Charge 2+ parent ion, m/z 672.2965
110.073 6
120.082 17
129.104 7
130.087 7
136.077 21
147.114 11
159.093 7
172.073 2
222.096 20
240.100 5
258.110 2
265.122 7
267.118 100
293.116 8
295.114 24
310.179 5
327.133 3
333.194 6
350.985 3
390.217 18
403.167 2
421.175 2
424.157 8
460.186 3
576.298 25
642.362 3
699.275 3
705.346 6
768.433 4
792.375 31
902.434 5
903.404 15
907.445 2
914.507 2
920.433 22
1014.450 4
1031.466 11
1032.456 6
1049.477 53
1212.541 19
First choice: MYEQSEWGWK (confidence 0.99)
Modifications: none
Molecular formula: C62H82N14O18S
Mass error: +9.8 ppm
Share of listed intensity explained: 84%
Backbone bonds with an ion: 9 of 9
Precursor neutral mass: 1342.578 Da
Residues the ladder does not order: none
Assignments:
  267.118 a2+
  1049.477 y8+
  792.375 y6+
  576.298 y4+
  295.114 b2+
  920.433 y7+
  136.077 Y immonium
  1212.541 y9+
  390.217 y3+
  903.404 y7-NH3+
  147.114 y1+
  1031.466 y8-H2O+
  424.157 b3+
  293.116 int. YE
  159.093 W immonium
  130.087 y1-NH3+
  129.104 y1-H2O+
  265.122 int. YE-CO
  1032.456 y8-NH3+
  333.194 y2+
  705.346 y5+
  240.100 int. EQ-H2O
  460.186 int. SEWG
  421.175 int. YEQ
  258.110 int. EQ
  403.167 int. SEW

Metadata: Derived from Homo sapiens. Fragmentation | HCD.